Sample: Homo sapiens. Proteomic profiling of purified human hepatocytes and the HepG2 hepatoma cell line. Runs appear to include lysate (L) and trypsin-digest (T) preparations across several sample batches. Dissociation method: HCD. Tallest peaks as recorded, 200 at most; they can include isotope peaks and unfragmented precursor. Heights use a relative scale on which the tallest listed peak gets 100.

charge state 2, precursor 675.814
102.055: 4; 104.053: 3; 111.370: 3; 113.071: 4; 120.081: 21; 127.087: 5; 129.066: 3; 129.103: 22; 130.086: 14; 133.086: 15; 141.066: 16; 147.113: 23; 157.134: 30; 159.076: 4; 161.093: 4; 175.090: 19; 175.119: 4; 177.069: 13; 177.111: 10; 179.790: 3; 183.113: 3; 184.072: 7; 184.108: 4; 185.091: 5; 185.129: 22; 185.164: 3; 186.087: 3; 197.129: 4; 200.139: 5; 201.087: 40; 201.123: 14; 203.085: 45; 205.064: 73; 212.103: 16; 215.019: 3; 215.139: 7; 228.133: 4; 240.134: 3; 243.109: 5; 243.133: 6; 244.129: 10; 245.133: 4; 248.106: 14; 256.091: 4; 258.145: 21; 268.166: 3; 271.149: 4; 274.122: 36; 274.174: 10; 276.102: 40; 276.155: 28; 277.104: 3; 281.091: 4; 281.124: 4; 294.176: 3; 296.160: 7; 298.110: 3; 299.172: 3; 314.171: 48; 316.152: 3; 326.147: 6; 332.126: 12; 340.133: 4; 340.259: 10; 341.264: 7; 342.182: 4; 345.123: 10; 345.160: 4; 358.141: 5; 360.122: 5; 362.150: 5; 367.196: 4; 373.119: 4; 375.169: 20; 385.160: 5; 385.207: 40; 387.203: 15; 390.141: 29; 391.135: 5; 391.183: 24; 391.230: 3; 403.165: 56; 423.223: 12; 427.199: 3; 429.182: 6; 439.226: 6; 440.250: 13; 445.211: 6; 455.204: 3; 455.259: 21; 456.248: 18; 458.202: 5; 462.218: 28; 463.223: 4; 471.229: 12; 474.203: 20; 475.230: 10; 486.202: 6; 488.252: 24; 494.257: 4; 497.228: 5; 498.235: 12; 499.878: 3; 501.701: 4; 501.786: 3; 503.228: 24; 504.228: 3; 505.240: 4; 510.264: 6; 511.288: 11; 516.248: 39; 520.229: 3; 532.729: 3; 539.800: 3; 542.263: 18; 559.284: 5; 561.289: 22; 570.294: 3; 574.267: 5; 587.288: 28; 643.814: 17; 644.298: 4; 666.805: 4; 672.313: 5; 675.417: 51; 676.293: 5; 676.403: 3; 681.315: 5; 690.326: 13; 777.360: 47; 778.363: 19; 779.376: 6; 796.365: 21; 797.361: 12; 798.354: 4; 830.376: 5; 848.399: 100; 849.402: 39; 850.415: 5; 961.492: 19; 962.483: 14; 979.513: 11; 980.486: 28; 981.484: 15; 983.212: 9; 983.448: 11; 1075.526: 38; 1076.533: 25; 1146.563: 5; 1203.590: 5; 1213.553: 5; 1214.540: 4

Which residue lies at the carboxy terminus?
Lysine [K].

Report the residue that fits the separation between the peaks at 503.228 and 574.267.
The step is 71.039; alanine (A) has residue mass 71.037 and matches it.

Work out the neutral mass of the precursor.
First m/z − 1.00728, then × 2: 1349.613 Da.

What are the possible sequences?
M(ox)GANIASEVADEK (99%)

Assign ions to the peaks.
102.055 [imm. E] | 104.053 [imm. M] | 129.103 [y1-H2O] | 130.086 [y1-NH3] | 141.066 [b2-CH4SO] | 147.113 [y1] | 177.069 [a2] | 205.064 [b2] | 212.103 [b3-CH4SO] | 243.109 [internal GAN] | 248.106 [a3] | 258.145 [y2-H2O] | 276.102 [b3] | 276.155 [y2] | 277.104 [b3 iso1] | 299.172 [internal ANI] | 316.152 [internal SEV] | 326.147 [b4-CH4SO] | 362.150 [a4] | 373.119 [b4-NH3] | 390.141 [b4] | 391.183 [y3] | 439.226 [b5-CH4SO] | 462.218 [y4] | 463.223 [y4 iso1] | 475.230 [a5] | 486.202 [b5-NH3] | 503.228 [b5] | 504.228 [b5 iso1] | 510.264 [b6-CH4SO] | 561.289 [y5] | 574.267 [b6] | 643.814 [parent-CH4SO^2] | 666.805 [parent-H2O^2] | 672.313 [y6-H2O] | 690.326 [y6] | 777.360 [y7] | 778.363 [y7 iso1] | 830.376 [y8-H2O] | 848.399 [y8] | 849.402 [y8 iso1] | 961.492 [y9] | 1075.526 [y10] | 1076.533 [y10 iso1] | 1146.563 [y11] | 1203.590 [y12]

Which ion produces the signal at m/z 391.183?
The signal at m/z 391.183 is annotated y3: the last 3 residues (DEK), charge 1+.